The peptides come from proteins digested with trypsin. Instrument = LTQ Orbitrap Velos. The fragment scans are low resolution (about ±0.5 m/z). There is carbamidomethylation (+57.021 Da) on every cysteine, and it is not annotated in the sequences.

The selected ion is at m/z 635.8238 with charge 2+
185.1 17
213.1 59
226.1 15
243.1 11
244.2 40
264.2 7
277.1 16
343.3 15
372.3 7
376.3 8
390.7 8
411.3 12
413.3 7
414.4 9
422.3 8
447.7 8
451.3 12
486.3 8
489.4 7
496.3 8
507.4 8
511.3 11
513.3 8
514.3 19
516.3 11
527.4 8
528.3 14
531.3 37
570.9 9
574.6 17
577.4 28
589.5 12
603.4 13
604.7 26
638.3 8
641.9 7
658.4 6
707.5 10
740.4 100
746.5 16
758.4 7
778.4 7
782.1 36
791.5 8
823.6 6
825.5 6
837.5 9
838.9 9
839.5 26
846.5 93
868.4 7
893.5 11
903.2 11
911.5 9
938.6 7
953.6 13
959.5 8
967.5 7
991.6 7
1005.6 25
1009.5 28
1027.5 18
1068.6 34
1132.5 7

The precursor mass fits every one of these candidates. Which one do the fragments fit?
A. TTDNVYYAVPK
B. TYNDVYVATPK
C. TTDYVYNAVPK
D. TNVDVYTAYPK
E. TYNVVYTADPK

It's A: TTDNVYYAVPK. The number of matched b and y ions is 10 for A, 2 for B, 8 for C, 3 for D and 5 for E.

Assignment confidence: high, 99%
Explained peaks:
- 740.4: y6
- 244.2: y2
- 531.3: b5
- 1068.6: y9
- 577.4: y5
- 1009.5: b9-H2O
- 839.5: y7
- 514.3: b5-NH3
- 1027.5: b9
- 185.1: b2-H2O
- 343.3: y3
- 226.1: y2-H2O
- 953.6: y8
- 911.5: b8-NH3
- 414.4: y4
- 513.3: b5-H2O